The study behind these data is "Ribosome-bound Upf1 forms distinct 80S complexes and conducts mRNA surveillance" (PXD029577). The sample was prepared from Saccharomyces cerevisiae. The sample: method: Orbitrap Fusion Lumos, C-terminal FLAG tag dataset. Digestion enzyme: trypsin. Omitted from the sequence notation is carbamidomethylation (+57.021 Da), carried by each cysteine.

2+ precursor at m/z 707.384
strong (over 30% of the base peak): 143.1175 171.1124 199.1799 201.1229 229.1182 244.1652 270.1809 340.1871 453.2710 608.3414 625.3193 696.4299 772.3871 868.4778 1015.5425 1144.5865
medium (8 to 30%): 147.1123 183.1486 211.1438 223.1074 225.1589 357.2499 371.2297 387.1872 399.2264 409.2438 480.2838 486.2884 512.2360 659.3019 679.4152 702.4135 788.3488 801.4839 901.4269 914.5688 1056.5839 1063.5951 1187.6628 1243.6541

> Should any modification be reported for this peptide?
None to report.

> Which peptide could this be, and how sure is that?
AVVEFGDPIEIPK, near certain

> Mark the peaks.
  171.1124 b2
  696.4299 y6
  244.1652 y2
  143.1175 a2
  1015.5425 y9
  229.1182 VE internal
  340.1871 PIE internal
  868.4778 y8
  270.1809 b3
  201.1229 VE-CO internal
  1144.5865 y10
  453.2710 PIEI internal
  357.2499 y3
  183.1486 PI-CO internal
  399.2264 b4
  211.1438 PI internal
  1243.6541 y11
  371.2297 a4
  486.2884 y4
  147.1123 y1

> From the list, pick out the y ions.
y1, y2, y3, y4, y6, y8, y9, y10 and y11.

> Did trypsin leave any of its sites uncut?
Zero.

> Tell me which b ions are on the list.
b2, b3 and b4.

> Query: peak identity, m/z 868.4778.
m/z: 868.4778 | Ion: y8 | Description: the last 8 residues (GDPIEIPK), charge 1+